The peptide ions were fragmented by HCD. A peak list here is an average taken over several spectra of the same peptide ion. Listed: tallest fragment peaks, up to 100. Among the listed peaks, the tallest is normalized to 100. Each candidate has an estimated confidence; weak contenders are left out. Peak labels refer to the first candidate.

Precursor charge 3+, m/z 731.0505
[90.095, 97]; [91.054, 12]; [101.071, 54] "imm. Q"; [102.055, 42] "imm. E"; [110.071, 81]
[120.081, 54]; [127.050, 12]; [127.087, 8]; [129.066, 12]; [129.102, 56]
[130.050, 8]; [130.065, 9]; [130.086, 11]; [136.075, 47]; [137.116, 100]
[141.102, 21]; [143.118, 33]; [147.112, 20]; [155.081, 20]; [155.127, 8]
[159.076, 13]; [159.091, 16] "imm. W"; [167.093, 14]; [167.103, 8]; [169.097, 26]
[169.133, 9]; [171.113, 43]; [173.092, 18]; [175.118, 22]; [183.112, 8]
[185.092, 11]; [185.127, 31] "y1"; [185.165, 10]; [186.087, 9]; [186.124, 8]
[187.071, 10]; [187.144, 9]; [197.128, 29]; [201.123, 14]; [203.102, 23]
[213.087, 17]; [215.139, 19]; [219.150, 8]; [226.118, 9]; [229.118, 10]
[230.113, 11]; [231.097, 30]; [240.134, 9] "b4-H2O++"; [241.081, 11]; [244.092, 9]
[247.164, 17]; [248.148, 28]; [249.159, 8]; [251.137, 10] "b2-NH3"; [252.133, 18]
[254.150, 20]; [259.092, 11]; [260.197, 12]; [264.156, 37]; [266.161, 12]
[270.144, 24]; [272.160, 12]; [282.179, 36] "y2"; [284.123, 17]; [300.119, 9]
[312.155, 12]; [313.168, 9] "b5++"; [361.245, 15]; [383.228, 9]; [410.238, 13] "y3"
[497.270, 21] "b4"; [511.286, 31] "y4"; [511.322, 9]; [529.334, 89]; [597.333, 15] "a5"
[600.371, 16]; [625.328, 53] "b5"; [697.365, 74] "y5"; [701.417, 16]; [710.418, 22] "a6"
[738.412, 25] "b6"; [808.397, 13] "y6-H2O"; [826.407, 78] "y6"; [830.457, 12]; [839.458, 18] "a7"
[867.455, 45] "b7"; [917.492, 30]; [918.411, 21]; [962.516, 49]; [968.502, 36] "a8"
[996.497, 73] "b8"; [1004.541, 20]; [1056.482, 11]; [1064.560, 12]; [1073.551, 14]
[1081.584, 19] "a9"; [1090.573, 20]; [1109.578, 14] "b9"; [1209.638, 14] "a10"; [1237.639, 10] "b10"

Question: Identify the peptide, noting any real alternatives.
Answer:
  TR[+10.0083]TQQIEELQKEWTQPR[+10.0083]: 99%

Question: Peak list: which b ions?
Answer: b4, b5, b6, b7, b8, b9 and b10.